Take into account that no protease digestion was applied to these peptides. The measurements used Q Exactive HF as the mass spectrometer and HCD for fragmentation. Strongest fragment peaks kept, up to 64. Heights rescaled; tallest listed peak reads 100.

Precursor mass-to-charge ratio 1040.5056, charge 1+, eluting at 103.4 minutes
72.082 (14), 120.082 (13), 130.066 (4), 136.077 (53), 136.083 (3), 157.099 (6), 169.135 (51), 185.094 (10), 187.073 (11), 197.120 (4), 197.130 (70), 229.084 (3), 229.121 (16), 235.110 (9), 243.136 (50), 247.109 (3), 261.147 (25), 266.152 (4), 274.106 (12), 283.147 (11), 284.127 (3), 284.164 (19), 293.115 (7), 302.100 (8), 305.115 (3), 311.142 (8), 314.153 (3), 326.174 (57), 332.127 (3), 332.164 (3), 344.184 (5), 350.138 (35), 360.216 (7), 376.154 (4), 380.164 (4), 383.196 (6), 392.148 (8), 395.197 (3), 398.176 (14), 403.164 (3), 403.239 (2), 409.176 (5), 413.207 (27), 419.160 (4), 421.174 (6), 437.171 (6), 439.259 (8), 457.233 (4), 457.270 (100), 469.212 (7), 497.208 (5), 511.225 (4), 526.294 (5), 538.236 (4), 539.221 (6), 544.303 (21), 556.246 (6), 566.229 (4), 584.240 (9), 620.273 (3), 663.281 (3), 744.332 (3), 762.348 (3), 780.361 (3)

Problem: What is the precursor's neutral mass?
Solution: 1039.498 Da. Working: subtract the proton mass 1.00728 from the m/z, then multiply by 1.

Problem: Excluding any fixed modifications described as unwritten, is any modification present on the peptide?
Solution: No, none.

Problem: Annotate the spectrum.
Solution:
261.15 → y2
360.22 → y3
457.27 → y4
544.30 → y5
187.07 → b2
350.14 → b3
497.21 → b4
584.24 → b5
780.36 → b7
243.14 → y2-H2O
439.26 → y4-H2O
526.29 → y5-H2O
566.23 → b5-H2O
663.28 → b6-H2O
762.35 → b7-H2O
469.21 → a4
556.25 → a5
266.15 → internal SPV-H2O
284.16 → internal SPV
314.15 → internal FSP-H2O
326.17 → internal PVE
332.16 → internal FSP
380.16 → internal YFS-H2O
398.18 → internal YFS
413.21 → internal SPVE
72.08 → V immonium
120.08 → F immonium
136.08 → Y immonium

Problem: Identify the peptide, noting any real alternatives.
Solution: GEYFSPVEL
Estimated probability: 0.99

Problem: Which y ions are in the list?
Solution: y2, y3, y4 and y5.

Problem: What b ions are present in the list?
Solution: b2, b3, b4, b5 and b7.

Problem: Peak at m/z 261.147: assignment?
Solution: Identity of m/z 261.147: y2 - the last 2 residues (EL), charge 1+.